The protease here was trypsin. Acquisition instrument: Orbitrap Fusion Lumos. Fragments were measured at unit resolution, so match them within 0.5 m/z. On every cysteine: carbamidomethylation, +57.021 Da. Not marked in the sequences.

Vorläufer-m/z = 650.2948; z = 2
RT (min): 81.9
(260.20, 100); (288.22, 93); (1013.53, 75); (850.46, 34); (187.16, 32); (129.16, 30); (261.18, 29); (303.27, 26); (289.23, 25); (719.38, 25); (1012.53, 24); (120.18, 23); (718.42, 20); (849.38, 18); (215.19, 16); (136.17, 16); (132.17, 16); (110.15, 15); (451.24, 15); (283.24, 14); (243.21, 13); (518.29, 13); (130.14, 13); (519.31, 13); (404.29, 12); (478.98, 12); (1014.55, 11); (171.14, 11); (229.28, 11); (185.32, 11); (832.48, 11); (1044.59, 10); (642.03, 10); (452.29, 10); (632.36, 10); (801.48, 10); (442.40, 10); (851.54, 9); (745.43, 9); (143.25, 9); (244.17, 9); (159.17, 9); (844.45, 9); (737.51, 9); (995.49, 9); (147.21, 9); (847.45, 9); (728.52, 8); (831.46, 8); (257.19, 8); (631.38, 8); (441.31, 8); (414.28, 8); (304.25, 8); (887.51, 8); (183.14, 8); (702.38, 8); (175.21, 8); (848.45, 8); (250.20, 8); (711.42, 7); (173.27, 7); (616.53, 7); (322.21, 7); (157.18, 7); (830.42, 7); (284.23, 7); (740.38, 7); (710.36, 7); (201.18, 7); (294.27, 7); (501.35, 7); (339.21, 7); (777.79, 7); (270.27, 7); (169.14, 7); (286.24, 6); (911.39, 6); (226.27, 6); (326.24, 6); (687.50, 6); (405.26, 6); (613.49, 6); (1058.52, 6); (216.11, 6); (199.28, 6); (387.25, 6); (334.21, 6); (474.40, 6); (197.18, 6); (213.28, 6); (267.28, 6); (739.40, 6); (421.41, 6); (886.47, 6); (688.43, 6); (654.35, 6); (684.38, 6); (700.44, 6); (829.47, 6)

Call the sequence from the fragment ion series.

Neutral mass 1298.575 Da (precursor m/z 650.2948, 2+).

y fragments, read from the C-terminus, starting with one water and one proton (19.018):
y2 303.27: +284.25 = a gap (could be F + H, or H + M(+15.99), or K/Q + R, in either order)
y3 404.29: +101.02 = T
y4 518.29: +114.00 = N
y5 631.38: +113.09 = L/I
y6 718.42: +87.04 = S
y7 849.38: +130.96 = M
y8 1012.53: +163.15 = Y
End of the y ladder to MH+: 287.05 = a gap (could be M + R, or T + W, in either order)

The b series goes from the N-terminus, and its starting value is a proton (1.007):
b2 288.22: +287.21 = a gap (could be M + R, or T + W, in either order)
b3 451.24: +163.02 = Y

These steps get as far as <287.21>YMSLNT<284.25>, leaving the gaps open. Each L may be isoleucine.

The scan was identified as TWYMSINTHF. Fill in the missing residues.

TW weighs 287.127, for the gap of 287.21.
HF weighs 284.127, for the gap of 284.25.
Whole peptide: calculated 1298.575 Da, measured 1298.575.

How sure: near certain
What each peak is:
110.15: Imm-H
120.18: Imm-F
136.17: Imm-Y
159.17: Imm-W
260.20: a2
270.27: b2-H2O
288.22: b2
303.27: y2
404.29: y3
451.24: b3
501.35: y4-NH3
518.29: y4
631.38: y5
700.44: y6-H2O
718.42: y6
831.46: y7-H2O
849.38: y7
995.49: y8-NH3
1012.53: y8